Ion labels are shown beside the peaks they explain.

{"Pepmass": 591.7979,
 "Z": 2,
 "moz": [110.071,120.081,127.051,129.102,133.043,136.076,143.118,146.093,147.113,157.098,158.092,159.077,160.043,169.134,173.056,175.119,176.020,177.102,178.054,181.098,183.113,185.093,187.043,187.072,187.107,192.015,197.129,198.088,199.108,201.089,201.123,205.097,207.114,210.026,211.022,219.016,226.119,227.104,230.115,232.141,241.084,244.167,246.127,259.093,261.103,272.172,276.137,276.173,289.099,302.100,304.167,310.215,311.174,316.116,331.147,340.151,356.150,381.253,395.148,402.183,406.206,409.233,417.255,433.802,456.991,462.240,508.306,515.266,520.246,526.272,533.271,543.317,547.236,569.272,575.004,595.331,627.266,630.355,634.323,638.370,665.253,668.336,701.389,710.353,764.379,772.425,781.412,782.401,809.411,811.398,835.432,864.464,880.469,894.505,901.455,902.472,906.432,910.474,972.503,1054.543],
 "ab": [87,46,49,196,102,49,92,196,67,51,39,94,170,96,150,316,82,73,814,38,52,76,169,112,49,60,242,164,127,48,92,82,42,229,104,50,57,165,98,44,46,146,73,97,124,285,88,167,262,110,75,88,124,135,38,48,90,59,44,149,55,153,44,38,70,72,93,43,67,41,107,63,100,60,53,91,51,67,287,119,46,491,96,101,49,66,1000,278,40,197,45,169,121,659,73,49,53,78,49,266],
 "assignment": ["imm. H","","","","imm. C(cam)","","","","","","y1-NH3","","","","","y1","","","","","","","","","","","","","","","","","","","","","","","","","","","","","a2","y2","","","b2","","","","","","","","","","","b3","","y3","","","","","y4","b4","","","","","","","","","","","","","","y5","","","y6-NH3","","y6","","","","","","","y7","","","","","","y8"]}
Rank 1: [Carbamidomethyl]-AC[Carbamidomethyl]ILC[Carbamidomethyl]VHPR, probability 85%
Molecular formula: C49H83N17O13S2
Monoisotopic mass: 1181.5798 Da
Share of listed intensity explained: 32%
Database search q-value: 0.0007
Protein match: Protein RRP5 homolog (Pdcd11, Q6NS46)
Organism: Mus musculus
Observed mass: 1181.581 Da
Residues whose order the peaks leave open: none

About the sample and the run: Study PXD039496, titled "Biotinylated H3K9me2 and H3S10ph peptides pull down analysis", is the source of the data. The sample under study is from Mus musculus. Mouse spermatogonial stem cells were differentiated in vitro for 48 h by co-culture with testicular somatic cells, and lysates were used for pull-down with biotinylated histone H3 peptides. Unmodified H3, H3K9me2 and H3S10ph peptide baits (three replicates each) were compared to identify modification-specific binding proteins. Recorded for this sample: strain: EGFP-SSC cell line; material: spermatogonial stem cell lysate; time: 48 h differentiation co-culture; extract: biotin-streptavidin peptide pull-down, on-bead digest. The peptides result from digestion with trypsin. Recorded on Orbitrap Fusion Lumos. The peak lists were processed by MaxQuant, which moves fragments of known charge to their 1+ m/z.